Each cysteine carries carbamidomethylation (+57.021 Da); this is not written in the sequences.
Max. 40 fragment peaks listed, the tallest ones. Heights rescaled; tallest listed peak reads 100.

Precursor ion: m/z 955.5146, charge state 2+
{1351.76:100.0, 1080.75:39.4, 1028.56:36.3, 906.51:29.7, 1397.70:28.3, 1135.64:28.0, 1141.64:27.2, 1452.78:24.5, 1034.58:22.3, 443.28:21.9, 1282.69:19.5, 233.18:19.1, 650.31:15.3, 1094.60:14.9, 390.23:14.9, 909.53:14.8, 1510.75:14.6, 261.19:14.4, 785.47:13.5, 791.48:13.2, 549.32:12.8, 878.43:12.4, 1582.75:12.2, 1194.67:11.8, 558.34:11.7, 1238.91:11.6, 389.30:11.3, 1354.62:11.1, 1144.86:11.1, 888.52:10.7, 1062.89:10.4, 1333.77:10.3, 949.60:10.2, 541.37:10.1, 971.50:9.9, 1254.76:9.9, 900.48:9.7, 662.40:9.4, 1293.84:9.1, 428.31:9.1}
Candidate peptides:
1. VSSALTPILGADNLDGPAAK (prob. 0.99)
Elemental formula: C83H140N22O29
Bond coverage: 10 of 19
Measured neutral mass: 1909.015 Da
Annotated peaks: 443.28: y5, 541.37: b6-H2O, 558.34: y6, 785.47: y8, 900.48: y9, 971.50: y10, 1028.56: y11, 1141.64: y12, 1254.76: y13, 1333.77: y14-H2O, 1351.76: y14, 1452.78: y15

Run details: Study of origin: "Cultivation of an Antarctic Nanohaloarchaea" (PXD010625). Recorded for this sample: run type: fraction series; organism: Candidatus Nanohaloarchaeum antarcticus with Halorubrum lacusprofundi (enrichment co-culture); material: cells (whole cell protein extract); extract: SDS-PAGE gel slice, in-gel trypsin digest; fraction: gel slice below 52 kDa. Proteins were proteolysed with trypsin. Data acquired on Orbitrap Fusion Lumos. Fragment tolerance: 0.5 m/z.